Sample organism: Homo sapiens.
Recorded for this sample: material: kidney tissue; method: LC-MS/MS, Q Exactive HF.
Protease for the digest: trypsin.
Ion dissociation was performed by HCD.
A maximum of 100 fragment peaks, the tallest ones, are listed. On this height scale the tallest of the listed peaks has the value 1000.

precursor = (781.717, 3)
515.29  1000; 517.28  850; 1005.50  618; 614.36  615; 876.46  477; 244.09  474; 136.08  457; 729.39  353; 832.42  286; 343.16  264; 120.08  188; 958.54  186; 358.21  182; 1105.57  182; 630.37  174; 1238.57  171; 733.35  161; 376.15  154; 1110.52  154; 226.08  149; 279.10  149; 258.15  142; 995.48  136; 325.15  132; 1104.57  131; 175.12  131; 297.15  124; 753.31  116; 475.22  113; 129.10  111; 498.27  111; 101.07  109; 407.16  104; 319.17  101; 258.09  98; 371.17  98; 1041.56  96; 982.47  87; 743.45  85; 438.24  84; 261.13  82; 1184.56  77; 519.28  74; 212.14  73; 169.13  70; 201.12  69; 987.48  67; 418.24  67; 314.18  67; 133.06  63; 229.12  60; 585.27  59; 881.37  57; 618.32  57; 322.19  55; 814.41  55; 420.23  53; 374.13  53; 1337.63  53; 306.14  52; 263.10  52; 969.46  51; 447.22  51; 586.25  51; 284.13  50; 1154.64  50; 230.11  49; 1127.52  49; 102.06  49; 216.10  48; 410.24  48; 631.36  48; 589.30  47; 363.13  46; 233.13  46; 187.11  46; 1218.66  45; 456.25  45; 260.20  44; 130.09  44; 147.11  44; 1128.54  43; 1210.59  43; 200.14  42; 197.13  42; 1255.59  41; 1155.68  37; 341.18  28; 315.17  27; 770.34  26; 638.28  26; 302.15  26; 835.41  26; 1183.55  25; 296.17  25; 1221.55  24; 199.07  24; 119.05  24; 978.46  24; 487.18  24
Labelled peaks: y1 +R = 175.12, y3 +GS = 319.17, y4 +V = 418.24, y5 +P = 515.29, y5²⁺ = 258.15, y6 +V = 614.36, y7 +D = 729.39, y8 +F = 876.46, y9 +E = 1005.50, y10 +V = 1104.57, b3 +KTQ = 358.21, b5 +PY = 618.32, b6 +D = 733.35, b7 +V = 832.42, b8 +Y = 995.48, b9 +D = 1110.52, b10 +Q = 1238.57, b11 +V = 1337.63, y3-NH3 = 302.15, y5-NH3 = 498.27, y9-H2O = 987.48, b2-H2O = 212.14, b3-NH3 = 341.18, b4-NH3 = 438.24, b7-H2O = 814.41, b8-NH3 = 978.46, b10-NH3 = 1221.55, internal-VP-CO = 169.13, internal-VP = 197.13, internal-VE-CO = 201.12, internal-DQ-CO = 216.10, internal-VE = 229.12, internal-TQ = 230.11, internal-PY-CO = 233.13, internal-DQ = 244.09, internal-PY = 261.13, internal-FD = 263.10, internal-YD = 279.10, internal-DQV = 343.16, internal-PYD = 376.15, internal-YDQ = 407.16, internal-PYDV = 475.22, internal-PYDVY = 638.28, internal-PYDVYD = 753.31, Imm-Q = 101.07, Imm-E = 102.06, Imm-F = 120.08, Imm-Y = 136.08, y10 isotope = 1105.57
Candidate peptides:
1) KTQPYDVYDQVEFDVPVGSR isolated at M+1 (prob. 90%)
Chemical formula: C105H156N26O35; Taxon: Homo sapiens; Precursor neutral mass: 2342.129 Da (M+1 peak); Order taken from the database: K1-Q3, P4-Y5, G18-S19